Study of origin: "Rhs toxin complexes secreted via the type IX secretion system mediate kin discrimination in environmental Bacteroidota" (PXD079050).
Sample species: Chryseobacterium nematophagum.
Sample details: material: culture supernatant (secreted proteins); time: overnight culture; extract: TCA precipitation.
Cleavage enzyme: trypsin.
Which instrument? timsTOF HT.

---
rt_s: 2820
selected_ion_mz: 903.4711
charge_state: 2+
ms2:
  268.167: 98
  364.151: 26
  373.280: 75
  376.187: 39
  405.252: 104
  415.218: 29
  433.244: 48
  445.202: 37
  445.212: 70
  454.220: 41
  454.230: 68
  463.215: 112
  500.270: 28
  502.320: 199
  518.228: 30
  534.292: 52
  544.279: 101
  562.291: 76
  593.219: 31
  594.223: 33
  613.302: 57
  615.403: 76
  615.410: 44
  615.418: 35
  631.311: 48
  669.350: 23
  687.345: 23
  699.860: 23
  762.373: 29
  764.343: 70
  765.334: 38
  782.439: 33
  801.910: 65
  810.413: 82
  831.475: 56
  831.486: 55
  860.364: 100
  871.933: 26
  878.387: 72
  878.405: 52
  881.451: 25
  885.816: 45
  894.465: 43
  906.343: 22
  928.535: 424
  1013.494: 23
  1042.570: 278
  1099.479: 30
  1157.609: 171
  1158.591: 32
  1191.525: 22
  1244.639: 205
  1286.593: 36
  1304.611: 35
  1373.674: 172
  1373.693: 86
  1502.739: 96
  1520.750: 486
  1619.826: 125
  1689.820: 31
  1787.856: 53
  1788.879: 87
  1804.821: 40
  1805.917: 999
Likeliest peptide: VSVFESDNPSEIQ(+0.98)LIK (secure)
Elemental formula: C80H128N18O29
Monoisotopic mass: 1804.9095 Da
Precursor mass error: +10.1 ppm
Intensity explained: 77%
Backbone bonds with an ion: 11 of 15
From protein: DUF2007 domain-containing protein (D1631_10635, A0A3M7LET1)
Position in protein: 7-22
Organism: Chryseobacterium nematophagum
Identified fragments: 373.28 = y_3 +LIK, 502.32 = y_4 +Q(+0.98), 615.41 = y_5 +I, 831.49 = y_7 +SE, 928.54 = y_8 +P, 1042.57 = y_9 +N, 1157.61 = y_10 +D, 1244.64 = y_11 +S, 1373.67 = y_12 +E, 687.35 = y_12²⁺, 1520.75 = y_13 +F, 1619.83 = y_14 +V, 810.41 = y_14²⁺, 433.24 = b_4, 562.29 = b_5 +E, 764.34 = b_7 +SD, 878.39 = b_8 +N, 1191.53 = b_11 +PSE, 1304.61 = b_12 +I, 1502.74 = y_13-H2O, 801.91 = y_14-NH3²⁺, 1689.82 = y_15-NH3, 268.17 = b_3-H2O, 544.28 = b_5-H2O, 631.31 = b_6-H2O, 860.36 = b_8-H2O, 1286.59 = b_12-H2O, 405.25 = a_4, 534.29 = a_5, 894.47 = parent-H2O²⁺, 1805.92 = parent, 364.15 = int(FES), 376.19 = int(VFE), 669.35 = int(PSEIQ(+0.98)L)